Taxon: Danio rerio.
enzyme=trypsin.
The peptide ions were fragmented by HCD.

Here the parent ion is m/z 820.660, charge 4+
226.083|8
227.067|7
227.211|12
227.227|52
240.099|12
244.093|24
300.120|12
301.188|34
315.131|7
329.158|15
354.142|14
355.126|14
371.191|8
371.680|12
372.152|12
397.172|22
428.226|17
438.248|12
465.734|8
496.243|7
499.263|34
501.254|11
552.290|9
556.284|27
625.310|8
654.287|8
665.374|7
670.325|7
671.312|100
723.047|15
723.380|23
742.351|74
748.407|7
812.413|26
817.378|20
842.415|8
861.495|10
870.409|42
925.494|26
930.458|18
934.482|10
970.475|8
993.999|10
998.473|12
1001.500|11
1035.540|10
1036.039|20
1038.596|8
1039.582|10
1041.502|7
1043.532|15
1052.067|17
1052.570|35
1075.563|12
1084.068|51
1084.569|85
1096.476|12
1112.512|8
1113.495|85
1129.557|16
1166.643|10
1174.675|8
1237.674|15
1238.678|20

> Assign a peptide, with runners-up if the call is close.
RGDVAGN(+0.98)AQQDPPSDVSSFIAQIIM(+15.99)LNHPGK
Estimated confidence: 0.98
Runners-up: -

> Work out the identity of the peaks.
b7 671.312
b11 1113.495
y20++ iso1 1084.569
b8 742.351
y20++ 1084.068
b9 870.409
y20-CH4SO++ iso1 1052.570
b5 499.263
y3 301.188
b6 556.284
y8 925.494
y7 812.413
internal QD 244.093
y20+++ iso1 723.380
internal DPPS 397.172
y19++ iso1 1036.039
y11 iso1 1238.678
y20-CH4SO++ 1052.067
b4 428.226
y11 1237.674
b3 329.158
y20+++ 723.047
internal QQD 372.152
b10 998.473
y4 438.248
internal PSD 300.120
b11-NH3 1096.476
y20-NH3++ 1075.563
b8++ 371.680
y19++ 1035.540
y10 1166.643
y8-CH4SO 861.495
y5 552.290
b22-H2O++ 1112.512
b7-NH3 654.287
a9 842.415
a10 970.475
y6 665.374
y7-CH4SO 748.407
internal PPSDV 496.243
internal N(+0.98)AQ 315.131